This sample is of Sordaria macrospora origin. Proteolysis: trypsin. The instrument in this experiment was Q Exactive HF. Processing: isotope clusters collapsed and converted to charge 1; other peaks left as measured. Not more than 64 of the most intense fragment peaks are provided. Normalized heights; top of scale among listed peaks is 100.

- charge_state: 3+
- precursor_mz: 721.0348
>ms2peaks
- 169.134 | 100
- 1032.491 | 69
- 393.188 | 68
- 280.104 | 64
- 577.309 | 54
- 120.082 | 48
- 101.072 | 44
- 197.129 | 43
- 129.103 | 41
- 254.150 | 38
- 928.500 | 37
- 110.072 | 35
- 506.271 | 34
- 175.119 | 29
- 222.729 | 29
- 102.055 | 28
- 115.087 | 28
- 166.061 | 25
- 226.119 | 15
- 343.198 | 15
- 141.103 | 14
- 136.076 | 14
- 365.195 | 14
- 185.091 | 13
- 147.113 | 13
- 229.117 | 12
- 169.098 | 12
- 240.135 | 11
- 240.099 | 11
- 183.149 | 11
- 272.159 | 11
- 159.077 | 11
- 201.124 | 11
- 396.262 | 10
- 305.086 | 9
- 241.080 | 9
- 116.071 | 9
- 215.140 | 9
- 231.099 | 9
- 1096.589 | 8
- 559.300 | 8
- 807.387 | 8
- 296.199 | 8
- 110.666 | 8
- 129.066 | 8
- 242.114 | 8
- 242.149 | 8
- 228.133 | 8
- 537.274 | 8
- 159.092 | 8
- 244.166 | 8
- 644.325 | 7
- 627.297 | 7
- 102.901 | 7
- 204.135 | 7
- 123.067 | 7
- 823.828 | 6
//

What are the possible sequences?
[Formyl]-HNLIAPVVEQPQYNAFHR
Confidence: strong, 85%
Competing matches: anything else (very weak, 15%)

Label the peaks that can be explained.
ion	m/z
y1	175.12
y5	644.33
y6	807.39
y8	1032.49
b1	166.06
b2	280.10
b3	393.19
b4	506.27
b5	577.31
y5-17	627.30
b5-18	559.30
a3	365.20
internal AP-28	141.10
internal AP	169.10
internal PV-28	169.13
internal PV	197.13
internal VE-28	201.12
internal QP	226.12
internal NL	228.13
internal VE	229.12
internal PVV	296.20
Q immonium	101.07
E immonium	102.06
H immonium	110.07
F immonium	120.08
Y immonium	136.08

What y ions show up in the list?
y1, y5, y6 and y8.

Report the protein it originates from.
NADP-dependent oxidoreductase domain-containing protein (SMACR_00541, A0A8S8ZX50), residues 237 to 254.